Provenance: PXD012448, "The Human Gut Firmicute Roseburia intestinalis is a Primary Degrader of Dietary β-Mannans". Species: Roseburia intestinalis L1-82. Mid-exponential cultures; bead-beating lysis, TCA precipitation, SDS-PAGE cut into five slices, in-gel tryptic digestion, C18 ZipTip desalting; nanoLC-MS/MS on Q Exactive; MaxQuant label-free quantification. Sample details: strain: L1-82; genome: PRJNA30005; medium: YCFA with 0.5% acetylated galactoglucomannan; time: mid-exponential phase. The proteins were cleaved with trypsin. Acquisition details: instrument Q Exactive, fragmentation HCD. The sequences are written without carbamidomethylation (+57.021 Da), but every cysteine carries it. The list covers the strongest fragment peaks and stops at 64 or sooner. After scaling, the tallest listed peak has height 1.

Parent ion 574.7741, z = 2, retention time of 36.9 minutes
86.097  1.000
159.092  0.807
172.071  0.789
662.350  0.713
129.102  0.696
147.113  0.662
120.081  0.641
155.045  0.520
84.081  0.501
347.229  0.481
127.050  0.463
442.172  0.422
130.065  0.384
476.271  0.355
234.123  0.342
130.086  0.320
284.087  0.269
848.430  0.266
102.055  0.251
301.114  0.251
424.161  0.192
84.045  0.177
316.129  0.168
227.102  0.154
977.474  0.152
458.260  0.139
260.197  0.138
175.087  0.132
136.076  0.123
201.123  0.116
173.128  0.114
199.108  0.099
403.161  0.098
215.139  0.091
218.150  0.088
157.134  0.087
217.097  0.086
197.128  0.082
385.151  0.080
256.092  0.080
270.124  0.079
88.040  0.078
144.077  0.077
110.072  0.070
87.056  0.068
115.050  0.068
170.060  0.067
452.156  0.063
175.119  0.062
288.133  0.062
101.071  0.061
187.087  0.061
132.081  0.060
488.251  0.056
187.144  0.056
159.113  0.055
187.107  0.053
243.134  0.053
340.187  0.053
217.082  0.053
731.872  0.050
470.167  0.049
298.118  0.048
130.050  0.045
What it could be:
#1 GNEWWESLK (prob. 0.99)
Precursor mass error: +3.3 ppm | Intensity explained: 67% | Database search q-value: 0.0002 | Observed mass: 1147.534 Da | Order taken from the database: G1-N2
Fragment assignments:
m/z 147.11: y1
m/z 260.20: y2
m/z 347.23: y3
m/z 476.27: y4
m/z 662.35: y5
m/z 848.43: y6
m/z 977.47: y7
m/z 172.07: b2
m/z 301.11: b3
m/z 129.10: y1-H2O
m/z 130.09: y1-NH3
m/z 458.26: y4-H2O
m/z 155.05: b2-NH3
m/z 284.09: b3-NH3
m/z 470.17: b4-NH3
m/z 144.08: a2
m/z 173.13: int(SL-CO)
m/z 201.12: int(SL)
m/z 217.08: int(ES)
m/z 288.13: int(EW-CO)
m/z 298.12: int(EW-H2O)
m/z 316.13: int(EW)
m/z 385.15: int(WES-H2O)
m/z 403.16: int(WES)
m/z 84.05: E-H2O immonium
m/z 84.08: K-NH3 immonium
m/z 86.10: L/I immonium
m/z 87.06: N immonium
m/z 102.06: E immonium
m/z 159.09: W immonium